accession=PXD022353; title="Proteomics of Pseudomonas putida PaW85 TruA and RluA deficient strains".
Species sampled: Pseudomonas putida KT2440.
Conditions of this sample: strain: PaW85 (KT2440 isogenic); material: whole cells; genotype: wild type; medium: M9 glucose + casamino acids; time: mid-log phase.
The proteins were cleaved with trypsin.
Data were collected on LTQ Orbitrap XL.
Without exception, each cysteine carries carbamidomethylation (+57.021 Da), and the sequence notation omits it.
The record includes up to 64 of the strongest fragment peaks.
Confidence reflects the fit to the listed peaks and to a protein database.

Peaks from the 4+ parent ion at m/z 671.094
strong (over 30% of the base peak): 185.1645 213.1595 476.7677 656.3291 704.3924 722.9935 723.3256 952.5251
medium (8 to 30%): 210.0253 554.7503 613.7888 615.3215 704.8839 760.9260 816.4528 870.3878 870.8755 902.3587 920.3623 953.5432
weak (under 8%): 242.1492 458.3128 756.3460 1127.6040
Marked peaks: 952.5251: y9; 476.7677: y9^2; 704.3924: y14^2; 760.9260: y15^2; 920.3623: b9; 816.4528: y16-NH3^2; 902.3587: b9-H2O; 723.3256: b14-NH3^2; 242.1492: internal IQ
Proposed sequence: TGHSYSAESIQLSTGPIHEGANIALK, probability 0.60
Observed mass: 2680.347 Da